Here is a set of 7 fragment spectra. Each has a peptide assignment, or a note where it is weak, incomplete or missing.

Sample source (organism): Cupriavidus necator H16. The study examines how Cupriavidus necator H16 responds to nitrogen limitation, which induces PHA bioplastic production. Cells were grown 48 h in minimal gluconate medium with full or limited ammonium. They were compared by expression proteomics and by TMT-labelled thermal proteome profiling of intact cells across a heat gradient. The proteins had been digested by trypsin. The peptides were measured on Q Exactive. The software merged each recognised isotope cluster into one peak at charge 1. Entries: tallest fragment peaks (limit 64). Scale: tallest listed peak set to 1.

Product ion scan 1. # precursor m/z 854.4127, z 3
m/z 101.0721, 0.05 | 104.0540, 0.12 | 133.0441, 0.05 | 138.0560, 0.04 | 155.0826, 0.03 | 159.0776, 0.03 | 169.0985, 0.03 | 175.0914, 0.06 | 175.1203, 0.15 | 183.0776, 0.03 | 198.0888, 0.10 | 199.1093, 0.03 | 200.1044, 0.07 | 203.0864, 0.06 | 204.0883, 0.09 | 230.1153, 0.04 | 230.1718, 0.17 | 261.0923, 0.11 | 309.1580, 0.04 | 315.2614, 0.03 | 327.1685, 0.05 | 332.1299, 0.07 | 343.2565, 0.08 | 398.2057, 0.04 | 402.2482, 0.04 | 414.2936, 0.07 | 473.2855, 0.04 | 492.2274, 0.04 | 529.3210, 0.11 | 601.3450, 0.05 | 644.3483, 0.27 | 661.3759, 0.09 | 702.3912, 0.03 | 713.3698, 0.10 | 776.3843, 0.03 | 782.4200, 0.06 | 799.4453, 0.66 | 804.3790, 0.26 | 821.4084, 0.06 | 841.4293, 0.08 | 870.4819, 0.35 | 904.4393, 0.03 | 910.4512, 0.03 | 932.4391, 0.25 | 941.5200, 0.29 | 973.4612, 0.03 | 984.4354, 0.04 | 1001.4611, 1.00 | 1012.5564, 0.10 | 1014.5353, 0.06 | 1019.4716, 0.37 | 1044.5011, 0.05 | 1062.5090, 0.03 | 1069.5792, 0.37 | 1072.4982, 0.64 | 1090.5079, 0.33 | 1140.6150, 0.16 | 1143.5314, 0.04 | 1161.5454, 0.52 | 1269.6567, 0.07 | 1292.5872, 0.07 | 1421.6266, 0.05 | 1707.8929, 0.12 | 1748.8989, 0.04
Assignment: [TMT6plex]-LADDC[Carbamidomethyl]QSAAMQ[Deamidated]AGAAAPTQAGGLR
Estimated confidence: firm, 99%
Order not shown by the fragments: G21-L23
Peak annotations:
immonium Q: 101.0721
immonium M: 104.0540
immonium C(cam): 133.0441
int SA: 159.0776
int AP: 169.0985
int AM-CO: 175.0914
y1: 175.1203
int PT: 199.1093
int QA: 200.1044
int AM: 203.0864
int TQ: 230.1153
whole tag: 230.1718
int MQ[Deamidated]: 261.0923
int PTQ-H2O: 309.1580
a1: 315.2614
int PTQ: 327.1685
int AMQ[Deamidated]: 332.1299
b1: 343.2565
int APTQ: 398.2057
y4: 402.2482
b2: 414.2936
y5: 473.2855
b3: 529.3210
y6: 601.3450
b4: 644.3483
y7: 702.3912
a5: 776.3843
y8-NH3: 782.4200
y8: 799.4453
b5: 804.3790
y9: 870.4819
a6: 904.4393
b6: 932.4391
y10: 941.5200
b7-H2O: 1001.4611
y11: 1012.5564
b7: 1019.4716
a8: 1062.5090
y12: 1069.5792
b8-H2O: 1072.4982
b8: 1090.5079
y13: 1140.6150
b9-H2O: 1143.5314
b9: 1161.5454
y14: 1269.6567
b10: 1292.5872
b11: 1421.6266

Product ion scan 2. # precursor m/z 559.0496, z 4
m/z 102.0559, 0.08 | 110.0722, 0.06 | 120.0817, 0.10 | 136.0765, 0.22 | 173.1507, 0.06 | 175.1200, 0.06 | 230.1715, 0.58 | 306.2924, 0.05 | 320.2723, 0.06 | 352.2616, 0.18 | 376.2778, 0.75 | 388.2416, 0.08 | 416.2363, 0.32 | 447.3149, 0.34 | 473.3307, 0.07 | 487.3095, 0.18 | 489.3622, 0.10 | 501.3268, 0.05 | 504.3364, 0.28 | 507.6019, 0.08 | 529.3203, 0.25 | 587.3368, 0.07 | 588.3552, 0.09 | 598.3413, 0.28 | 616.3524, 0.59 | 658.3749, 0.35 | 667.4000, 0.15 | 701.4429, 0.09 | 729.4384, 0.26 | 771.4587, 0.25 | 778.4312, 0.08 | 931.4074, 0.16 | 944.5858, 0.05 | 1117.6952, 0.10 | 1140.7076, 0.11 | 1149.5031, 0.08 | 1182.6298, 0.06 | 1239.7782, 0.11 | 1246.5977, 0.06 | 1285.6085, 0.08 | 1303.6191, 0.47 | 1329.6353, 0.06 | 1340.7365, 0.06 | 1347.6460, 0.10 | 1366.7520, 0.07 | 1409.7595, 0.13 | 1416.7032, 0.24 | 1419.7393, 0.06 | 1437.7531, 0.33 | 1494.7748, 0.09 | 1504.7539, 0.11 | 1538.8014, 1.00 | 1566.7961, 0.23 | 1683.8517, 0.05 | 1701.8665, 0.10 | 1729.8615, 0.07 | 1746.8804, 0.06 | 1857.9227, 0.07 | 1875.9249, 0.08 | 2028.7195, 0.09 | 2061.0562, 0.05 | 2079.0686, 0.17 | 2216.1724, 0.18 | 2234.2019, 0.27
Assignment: [TMT6plex]-GELSLIGATTLNEYQK[TMT6plex] with a calcium ion in place of two protons (+37.947 Da); the site is not settled
Estimated confidence: tentative, 40%
Peak annotations:
immonium E: 102.0559
immonium Y: 136.0765
whole tag: 230.1715
y1: 376.2778
a2: 388.2416
b2: 416.2363
y2-NH3: 487.3095
a3: 501.3268
y2: 504.3364
b3: 529.3203
a4: 588.3552
b4-H2O: 598.3413
b4: 616.3524
y3: 667.4000
a5: 701.4429
b5: 729.4384
y5-NH3: 931.4074
y8-NH3: 1246.5977
y11: 1504.7539
a13: 1538.8014
b13: 1566.7961
a14: 1701.8665
b14: 1729.8615
b15: 1857.9227

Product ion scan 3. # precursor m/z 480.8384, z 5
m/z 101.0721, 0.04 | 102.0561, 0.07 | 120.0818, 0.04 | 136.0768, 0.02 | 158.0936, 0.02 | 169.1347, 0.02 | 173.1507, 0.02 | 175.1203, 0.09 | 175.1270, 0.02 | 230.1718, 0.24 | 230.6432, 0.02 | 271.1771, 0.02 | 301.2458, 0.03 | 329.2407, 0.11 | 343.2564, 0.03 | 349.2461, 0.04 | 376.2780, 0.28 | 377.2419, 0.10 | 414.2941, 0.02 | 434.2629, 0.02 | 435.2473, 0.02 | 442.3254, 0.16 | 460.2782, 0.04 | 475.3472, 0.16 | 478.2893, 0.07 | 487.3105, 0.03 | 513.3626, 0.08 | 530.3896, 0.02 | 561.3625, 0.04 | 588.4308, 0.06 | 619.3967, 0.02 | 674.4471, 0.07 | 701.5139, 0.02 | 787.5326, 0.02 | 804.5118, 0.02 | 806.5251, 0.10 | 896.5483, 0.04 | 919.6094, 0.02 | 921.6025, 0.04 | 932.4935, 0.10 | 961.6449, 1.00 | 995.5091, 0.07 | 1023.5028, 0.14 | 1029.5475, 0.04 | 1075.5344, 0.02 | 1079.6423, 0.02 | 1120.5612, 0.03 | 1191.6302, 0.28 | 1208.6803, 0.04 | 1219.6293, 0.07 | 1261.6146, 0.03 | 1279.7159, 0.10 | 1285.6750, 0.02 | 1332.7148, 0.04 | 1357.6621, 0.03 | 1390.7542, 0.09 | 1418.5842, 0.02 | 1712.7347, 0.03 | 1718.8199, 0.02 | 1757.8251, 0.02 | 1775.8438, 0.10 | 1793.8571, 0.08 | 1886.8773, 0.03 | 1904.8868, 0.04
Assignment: [TMT6plex]-FTEGGFRDWGYELAQK[TMT6plex] and a calcium ion in place of two protons (+37.947 Da), position not fixed by the fragments
Estimated confidence: tentative, 40%
Peak annotations:
immonium Q: 101.0721
immonium E: 102.0561
immonium F: 120.0818
immonium Y: 136.0768
whole tag: 230.1718
a1: 349.2461
y1: 376.2780
b1: 377.2419
b2-H2O: 460.2782
b2: 478.2893
y2-NH3: 487.3105
y7: 1075.5344
y8: 1261.6146
b12: 1712.7347
y12-H2O: 1718.8199
y13-H2O: 1775.8438
y13: 1793.8571
y14-H2O: 1904.8868

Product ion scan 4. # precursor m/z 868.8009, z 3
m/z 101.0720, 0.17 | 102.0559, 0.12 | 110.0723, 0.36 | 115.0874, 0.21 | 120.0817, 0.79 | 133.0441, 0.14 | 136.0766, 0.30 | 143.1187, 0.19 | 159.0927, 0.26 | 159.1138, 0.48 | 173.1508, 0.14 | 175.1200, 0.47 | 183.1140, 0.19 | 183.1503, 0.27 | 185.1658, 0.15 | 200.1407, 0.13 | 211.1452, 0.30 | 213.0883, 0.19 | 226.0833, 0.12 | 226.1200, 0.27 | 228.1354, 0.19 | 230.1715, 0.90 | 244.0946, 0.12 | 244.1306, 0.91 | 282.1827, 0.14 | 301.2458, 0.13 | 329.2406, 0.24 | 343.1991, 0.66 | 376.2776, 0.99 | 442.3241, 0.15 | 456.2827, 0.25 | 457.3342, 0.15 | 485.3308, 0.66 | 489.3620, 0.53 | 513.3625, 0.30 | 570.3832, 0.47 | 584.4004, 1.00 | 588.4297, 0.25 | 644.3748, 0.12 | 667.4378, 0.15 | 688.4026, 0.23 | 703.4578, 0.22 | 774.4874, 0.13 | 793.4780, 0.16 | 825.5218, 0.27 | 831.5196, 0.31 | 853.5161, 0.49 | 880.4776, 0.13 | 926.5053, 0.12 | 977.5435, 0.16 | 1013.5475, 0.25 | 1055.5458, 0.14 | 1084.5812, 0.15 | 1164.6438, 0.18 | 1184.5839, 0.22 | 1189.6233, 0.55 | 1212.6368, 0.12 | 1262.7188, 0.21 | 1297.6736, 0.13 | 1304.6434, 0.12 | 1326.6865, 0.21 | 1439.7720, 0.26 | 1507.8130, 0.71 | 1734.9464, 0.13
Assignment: [TMT6plex]-VLAGPWC[Carbamidomethyl]AQNLADFGADVIK[TMT6plex] with an M+1 precursor
Estimated confidence: fair, 75%
Runners-up: [TMT6plex]-VLAGPWC[Carbamidomethyl]AQN[Deamidated]LADFGADVIK[TMT6plex] - speculative, 10%
A deamidated peptide is hard to tell from a heavier isotope of the unmodified one.
Peak annotations, taking the likeliest candidate:
immonium Q: 101.0720
immonium F: 120.0817
immonium C(cam): 133.0441
immonium W: 159.0927
int AGP: 226.1200
whole tag: 230.1715
int GAD: 244.0946
a1: 301.2458
b1: 329.2406
y1: 376.2776
b2: 442.3241
y2: 489.3620
b3: 513.3625
b4: 570.3832
y3: 588.4297
b5: 667.4378
y4: 703.4578
y5: 774.4874
a6: 825.5218
y6: 831.5196
b6: 853.5161
b7: 1013.5475
b8: 1084.5812
y9: 1164.6438
b9: 1212.6368
b10: 1326.6865
b11: 1439.7720

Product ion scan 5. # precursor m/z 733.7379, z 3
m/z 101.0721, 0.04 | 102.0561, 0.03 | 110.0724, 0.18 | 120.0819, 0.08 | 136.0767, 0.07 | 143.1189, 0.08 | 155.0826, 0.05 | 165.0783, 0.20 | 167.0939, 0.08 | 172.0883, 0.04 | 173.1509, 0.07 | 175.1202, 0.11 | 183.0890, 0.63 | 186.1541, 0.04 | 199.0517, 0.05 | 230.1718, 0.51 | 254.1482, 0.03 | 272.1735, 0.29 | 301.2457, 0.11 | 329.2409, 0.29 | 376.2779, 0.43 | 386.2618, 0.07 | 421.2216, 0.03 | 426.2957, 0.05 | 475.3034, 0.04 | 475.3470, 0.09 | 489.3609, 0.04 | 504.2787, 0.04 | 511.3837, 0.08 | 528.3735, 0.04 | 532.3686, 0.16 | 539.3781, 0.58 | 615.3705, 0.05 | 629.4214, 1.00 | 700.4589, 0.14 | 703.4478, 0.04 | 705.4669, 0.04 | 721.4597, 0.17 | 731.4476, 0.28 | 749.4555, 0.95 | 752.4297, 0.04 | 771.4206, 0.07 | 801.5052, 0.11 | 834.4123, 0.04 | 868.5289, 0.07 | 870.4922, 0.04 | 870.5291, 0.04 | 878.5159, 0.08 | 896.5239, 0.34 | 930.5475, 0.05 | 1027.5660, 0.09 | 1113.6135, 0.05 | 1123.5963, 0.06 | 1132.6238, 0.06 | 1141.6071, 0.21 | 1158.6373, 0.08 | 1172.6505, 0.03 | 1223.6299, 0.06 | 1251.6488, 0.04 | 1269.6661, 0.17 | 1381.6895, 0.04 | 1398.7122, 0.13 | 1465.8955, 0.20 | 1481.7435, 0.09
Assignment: [TMT6plex]-VP[Oxidation]LH[Carbamidomethyl]FMNQETAPGVK[TMT6plex]
Estimated confidence: fair, 65%
Runners-up: [TMT6plex]-VPLH[Carbamidomethyl]FM[Oxidation]NQETAPGVK[TMT6plex] - speculative, 5%
Same sequence; the site is what is uncertain.
Peak annotations, taking the likeliest candidate:
immonium Q: 101.0721
immonium E: 102.0561
immonium H: 110.0724
immonium F: 120.0819
int PG: 155.0826
whole tag: 230.1718
a1: 301.2457
b1: 329.2409
y1: 376.2779
int P[Oxidation]LH[Carbamidomethyl]: 421.2216
y2: 475.3470
y3: 532.3686
y4: 629.4214
y5: 700.4589
a4: 721.4597
b4-H2O: 731.4476
b4: 749.4555
y6: 801.5052
a5: 868.5289
b5-H2O: 878.5159
b5: 896.5239
y7: 930.5475
b6: 1027.5660
a7: 1113.6135
b7-H2O: 1123.5963
b7: 1141.6071
y9: 1172.6505
b8-H2O: 1251.6488
b8: 1269.6661
b9-NH3: 1381.6895
b9: 1398.7122
b10-H2O: 1481.7435

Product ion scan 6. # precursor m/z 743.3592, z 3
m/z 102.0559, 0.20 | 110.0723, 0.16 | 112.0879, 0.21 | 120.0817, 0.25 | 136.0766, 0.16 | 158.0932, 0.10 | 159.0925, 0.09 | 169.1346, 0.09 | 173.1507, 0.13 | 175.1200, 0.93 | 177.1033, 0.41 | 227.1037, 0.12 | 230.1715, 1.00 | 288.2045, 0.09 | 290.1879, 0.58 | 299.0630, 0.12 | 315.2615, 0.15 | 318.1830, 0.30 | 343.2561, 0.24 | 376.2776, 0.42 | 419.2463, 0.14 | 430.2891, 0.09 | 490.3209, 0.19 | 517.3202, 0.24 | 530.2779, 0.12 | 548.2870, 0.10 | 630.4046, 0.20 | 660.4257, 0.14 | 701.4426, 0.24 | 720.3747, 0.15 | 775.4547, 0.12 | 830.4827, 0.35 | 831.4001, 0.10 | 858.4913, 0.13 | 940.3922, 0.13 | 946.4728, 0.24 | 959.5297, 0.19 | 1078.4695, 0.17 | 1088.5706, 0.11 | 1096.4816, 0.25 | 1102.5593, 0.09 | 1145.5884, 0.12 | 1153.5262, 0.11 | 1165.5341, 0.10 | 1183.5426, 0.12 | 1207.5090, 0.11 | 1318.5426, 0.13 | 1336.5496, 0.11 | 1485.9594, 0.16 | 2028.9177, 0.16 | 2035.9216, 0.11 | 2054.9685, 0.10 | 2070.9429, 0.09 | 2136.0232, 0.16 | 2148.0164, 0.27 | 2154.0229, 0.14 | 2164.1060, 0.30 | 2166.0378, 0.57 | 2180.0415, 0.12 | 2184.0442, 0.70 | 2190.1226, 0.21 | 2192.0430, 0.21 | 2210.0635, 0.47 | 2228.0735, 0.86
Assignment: [TMT6plex]-LSSIAEEEGVPEATEMIR and a calcium ion in place of two protons (+37.947 Da), position not fixed by the fragments
Estimated confidence: good, 90%
Peak annotations:
immonium E: 102.0559
immonium R-NH3: 112.0879
y1-NH3: 158.0932
y1: 175.1200
whole tag: 230.1715
y2: 288.2045
a1: 315.2615
b1: 343.2561
y3: 419.2463
b2: 430.2891
b3: 517.3202
y4-H2O: 530.2779
y4: 548.2870
b4: 630.4046
b5: 701.4426
y6: 720.3747
b6: 830.4827
y7-H2O: 831.4001
y8: 946.4728
b7: 959.5297
y10: 1102.5593
b9-H2O: 1165.5341
b9: 1183.5426
p: 2228.0735

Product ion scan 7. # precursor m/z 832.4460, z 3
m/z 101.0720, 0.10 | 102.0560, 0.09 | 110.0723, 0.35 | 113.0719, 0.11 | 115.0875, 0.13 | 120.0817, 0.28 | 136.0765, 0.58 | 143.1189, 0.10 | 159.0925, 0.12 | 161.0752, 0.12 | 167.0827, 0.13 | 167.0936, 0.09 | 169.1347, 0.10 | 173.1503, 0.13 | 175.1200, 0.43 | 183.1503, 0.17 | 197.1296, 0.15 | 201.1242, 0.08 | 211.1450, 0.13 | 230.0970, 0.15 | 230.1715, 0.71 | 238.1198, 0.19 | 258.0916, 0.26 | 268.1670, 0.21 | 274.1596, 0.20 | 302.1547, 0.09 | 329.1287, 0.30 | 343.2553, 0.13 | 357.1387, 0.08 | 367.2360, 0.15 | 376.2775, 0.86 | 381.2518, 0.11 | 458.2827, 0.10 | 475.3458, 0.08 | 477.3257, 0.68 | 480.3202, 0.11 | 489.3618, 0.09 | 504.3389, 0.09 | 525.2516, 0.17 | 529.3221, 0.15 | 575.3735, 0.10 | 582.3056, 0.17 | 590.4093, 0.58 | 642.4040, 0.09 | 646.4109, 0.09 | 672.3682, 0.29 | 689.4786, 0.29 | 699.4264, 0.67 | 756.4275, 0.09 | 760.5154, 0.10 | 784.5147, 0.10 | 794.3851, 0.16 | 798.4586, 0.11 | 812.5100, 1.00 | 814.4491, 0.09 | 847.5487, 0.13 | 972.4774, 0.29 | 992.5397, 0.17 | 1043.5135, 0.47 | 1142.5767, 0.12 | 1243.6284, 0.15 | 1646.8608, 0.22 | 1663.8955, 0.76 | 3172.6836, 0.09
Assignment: IPVAVFEGINAGDSDYSAVITK[TMT6plex]
Estimated confidence: good, 90%
Order not shown by the fragments: I1-P2, V3-A4, F6-E7, G8-Y16
Peak annotations:
immonium E: 102.0560
immonium F: 120.0817
immonium Y: 136.0765
a2: 183.1503
b2: 211.1450
whole tag: 230.1715
int PVA: 268.1670
int PVAV: 367.2360
y1: 376.2775
b4: 381.2518
y2: 477.3257
b5: 480.3202
y3: 590.4093
y4: 689.4786
b7: 756.4275
y5: 760.5154
y6: 847.5487